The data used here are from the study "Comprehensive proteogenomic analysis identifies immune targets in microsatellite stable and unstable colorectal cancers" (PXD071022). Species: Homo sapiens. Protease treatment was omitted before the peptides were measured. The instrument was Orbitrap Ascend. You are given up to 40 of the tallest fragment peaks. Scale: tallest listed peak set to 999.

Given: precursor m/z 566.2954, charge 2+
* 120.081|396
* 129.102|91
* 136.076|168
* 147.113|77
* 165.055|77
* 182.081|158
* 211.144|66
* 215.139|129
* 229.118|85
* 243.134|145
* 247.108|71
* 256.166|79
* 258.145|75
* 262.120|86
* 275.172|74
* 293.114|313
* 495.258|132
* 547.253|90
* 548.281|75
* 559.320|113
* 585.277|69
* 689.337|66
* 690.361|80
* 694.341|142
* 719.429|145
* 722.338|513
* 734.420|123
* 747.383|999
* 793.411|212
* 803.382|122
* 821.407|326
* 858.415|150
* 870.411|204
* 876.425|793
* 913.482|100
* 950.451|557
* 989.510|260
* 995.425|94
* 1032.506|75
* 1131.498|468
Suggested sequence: AALEGMNGIQK (very high, 99%)
Error: +0.8 ppm
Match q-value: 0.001
Protein match: E3 ubiquitin-protein ligase HUWE1 (HUWE1, Q7Z6Z7)
Precursor neutral mass: 1130.576 Da
Ions assigned:
129.102: y1-H2O
147.113: y1
256.166: b3
258.145: y2-NH3
275.172: y2
495.258: y9++
559.320: y5
690.361: y6
747.383: y7
858.415: y8-H2O
876.425: y8
989.510: y9
Probably mixed in: FNSHVHVEY, 2+, precursor 566.27. Ions: y1 182.081, b2 262.120, y4 547.253, b5 585.277, b6 722.338, b7 821.407, y7 870.411, b8 950.451